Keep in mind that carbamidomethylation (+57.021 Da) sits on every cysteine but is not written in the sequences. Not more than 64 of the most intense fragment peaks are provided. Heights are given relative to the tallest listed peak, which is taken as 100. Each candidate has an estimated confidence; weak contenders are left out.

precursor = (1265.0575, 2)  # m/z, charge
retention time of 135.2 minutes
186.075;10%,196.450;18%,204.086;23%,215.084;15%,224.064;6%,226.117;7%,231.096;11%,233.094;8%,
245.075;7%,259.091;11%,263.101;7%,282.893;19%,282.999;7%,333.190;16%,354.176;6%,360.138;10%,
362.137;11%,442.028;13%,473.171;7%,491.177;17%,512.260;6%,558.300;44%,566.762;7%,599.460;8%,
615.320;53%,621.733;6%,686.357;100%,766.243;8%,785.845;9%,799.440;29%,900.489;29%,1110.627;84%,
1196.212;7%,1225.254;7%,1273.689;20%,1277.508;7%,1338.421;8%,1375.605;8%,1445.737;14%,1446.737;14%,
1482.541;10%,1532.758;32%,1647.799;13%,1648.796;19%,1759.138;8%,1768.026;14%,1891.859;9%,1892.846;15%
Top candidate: MTEEFDEDSGDYPLTIAGPQWK (confidence 0.99)
Modified residues: none; Formula: C112H161N25O40S; Monoisotopic mass: 2528.1053 Da; Precursor error: -1.9 ppm; Backbone bonds with an ion: 15 of 21; Protein: Cohesin subunit SA (STAG2, A0A671YXC6); Residues: 142-163; Neutral mass: 2528.100 Da; Order not fixed by the main ion series: M1-T2, D6-E7, G10-D11, P13-L14, P19-Q20, W21-K22
Peak identities: b2-H2O+ = 215.084; internal PQ = 226.117; internal TE = 231.096; b2+ = 233.094; internal DE = 245.075; internal EE = 259.091; internal FD = 263.101; y2+ = 333.190; internal AGPQ = 354.176; internal TEE = 360.138; b3+ = 362.137; b4-H2O+ = 473.171; b4+ = 491.177; y4+ = 558.300; y5+ = 615.320; y6+ = 686.357; y7+ = 799.440; y8+ = 900.489; y10+ = 1110.627; y11+ = 1273.689; y13+ = 1445.737; y13+ isotope = 1446.737; y14+ = 1532.758; y15+ = 1647.799; y15+ isotope = 1648.796; y17+ = 1891.859

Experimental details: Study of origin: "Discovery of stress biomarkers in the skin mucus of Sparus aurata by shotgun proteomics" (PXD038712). In terms of species, the sample is from Sparus aurata. Protease: trypsin. MS instrument: Q Exactive.